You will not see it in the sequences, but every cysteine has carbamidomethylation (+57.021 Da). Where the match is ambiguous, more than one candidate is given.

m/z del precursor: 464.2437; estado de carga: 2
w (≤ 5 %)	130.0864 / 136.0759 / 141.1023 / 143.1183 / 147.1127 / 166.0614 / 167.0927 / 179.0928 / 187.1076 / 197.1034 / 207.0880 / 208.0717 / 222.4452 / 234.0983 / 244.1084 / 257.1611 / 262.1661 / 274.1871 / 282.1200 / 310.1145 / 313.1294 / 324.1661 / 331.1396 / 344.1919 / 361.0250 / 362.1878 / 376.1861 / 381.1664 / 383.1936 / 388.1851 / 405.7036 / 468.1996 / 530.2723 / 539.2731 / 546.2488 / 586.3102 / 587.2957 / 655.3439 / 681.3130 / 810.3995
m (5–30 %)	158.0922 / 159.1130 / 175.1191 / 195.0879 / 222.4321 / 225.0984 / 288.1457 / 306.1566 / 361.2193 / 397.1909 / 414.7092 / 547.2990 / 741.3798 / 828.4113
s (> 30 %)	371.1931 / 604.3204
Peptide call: VSHGWSVR 99%
Elemental formula: C41H62N14O11
Error: +0.6 ppm
Share of listed intensity explained: 82%
Cleavages seen: 7 of 7
Observed mass: 926.473 Da
Interpreted peaks:
| m/z | ion |
|---|---|
| 158.0922 | y1-NH3 |
| 159.1130 | a2 |
| 167.0927 | int HG-CO |
| 175.1191 | y1 |
| 187.1076 | b2 |
| 195.0879 | int HG |
| 197.1034 | int SH-CO |
| 207.0880 | int SH-H2O |
| 225.0984 | int SH |
| 244.1084 | int GW |
| 257.1611 | y2-NH3 |
| 274.1871 | y2 |
| 282.1200 | int SHG |
| 306.1566 | b3-H2O |
| 313.1294 | int GWS-H2O |
| 324.1661 | b3 |
| 331.1396 | int GWS |
| 344.1919 | y3-NH3 |
| 361.2193 | y3 |
| 362.1878 | y6-H2O²⁺ |
| 371.1931 | y6²⁺ |
| 381.1664 | int HGW |
| 405.7036 | y7-H2O²⁺ |
| 414.7092 | y7²⁺ |
| 468.1996 | int SHGW |
| 530.2723 | y4-NH3 |
| 547.2990 | y4 |
| 586.3102 | y5-H2O |
| 587.2957 | y5-NH3 |
| 604.3204 | y5 |
| 741.3798 | y6 |
| 810.3995 | y7-H2O |
| 828.4113 | y7 |

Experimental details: The material is from Cajanus cajan. Recorded for this sample: material: leaf. The protein sample was treated with trypsin for digestion. Spectra from Q Exactive HF.